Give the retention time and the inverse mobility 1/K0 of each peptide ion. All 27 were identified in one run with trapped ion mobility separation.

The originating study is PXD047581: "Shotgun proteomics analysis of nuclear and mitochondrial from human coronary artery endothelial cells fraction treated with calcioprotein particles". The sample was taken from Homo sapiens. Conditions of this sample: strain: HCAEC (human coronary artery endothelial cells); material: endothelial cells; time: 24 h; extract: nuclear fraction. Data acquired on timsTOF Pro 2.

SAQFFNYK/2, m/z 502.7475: 19.9 min, 1/K0 0.830
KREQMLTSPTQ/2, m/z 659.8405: 9.1 min, 1/K0 0.963
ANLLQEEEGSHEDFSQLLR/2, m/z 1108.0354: 37.5 min, 1/K0 1.220
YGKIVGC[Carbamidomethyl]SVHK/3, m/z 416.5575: 7.7 min, 1/K0 0.758
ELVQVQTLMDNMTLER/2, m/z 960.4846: 45.6 min, 1/K0 1.159
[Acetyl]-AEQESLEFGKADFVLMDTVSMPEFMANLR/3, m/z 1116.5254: 53.5 min, 1/K0 1.233
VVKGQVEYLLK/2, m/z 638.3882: 18.8 min, 1/K0 0.967
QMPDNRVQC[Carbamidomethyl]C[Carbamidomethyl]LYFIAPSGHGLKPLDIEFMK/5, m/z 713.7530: 44.0 min, 1/K0 0.963
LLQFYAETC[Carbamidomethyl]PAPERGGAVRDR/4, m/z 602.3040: 22.7 min, 1/K0 0.877
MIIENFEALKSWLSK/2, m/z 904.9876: 48.0 min, 1/K0 1.164
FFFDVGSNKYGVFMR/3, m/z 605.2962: 43.2 min, 1/K0 0.847
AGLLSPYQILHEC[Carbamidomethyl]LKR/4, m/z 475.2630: 36.4 min, 1/K0 0.763
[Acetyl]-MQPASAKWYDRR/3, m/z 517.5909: 18.1 min, 1/K0 0.784
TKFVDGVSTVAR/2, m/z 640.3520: 15.1 min, 1/K0 0.945
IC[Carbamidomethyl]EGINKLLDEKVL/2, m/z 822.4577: 36.7 min, 1/K0 1.076
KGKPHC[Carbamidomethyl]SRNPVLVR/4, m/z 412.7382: 7.0 min, 1/K0 0.805
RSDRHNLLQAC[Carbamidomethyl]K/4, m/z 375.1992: 7.3 min, 1/K0 0.709
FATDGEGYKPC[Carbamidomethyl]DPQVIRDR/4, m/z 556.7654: 18.1 min, 1/K0 0.877
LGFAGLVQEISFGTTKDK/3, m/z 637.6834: 44.7 min, 1/K0 0.895
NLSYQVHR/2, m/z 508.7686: 9.0 min, 1/K0 0.852
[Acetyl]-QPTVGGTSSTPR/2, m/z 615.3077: 10.3 min, 1/K0 0.954
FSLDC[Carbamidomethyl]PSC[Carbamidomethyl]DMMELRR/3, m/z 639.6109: 32.5 min, 1/K0 0.855
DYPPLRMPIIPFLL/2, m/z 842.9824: 54.5 min, 1/K0 1.072
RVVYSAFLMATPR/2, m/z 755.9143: 30.3 min, 1/K0 1.053
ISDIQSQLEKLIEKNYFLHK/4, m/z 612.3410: 44.5 min, 1/K0 0.835
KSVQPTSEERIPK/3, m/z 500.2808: 8.1 min, 1/K0 0.821
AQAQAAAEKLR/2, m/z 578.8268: 7.8 min, 1/K0 0.920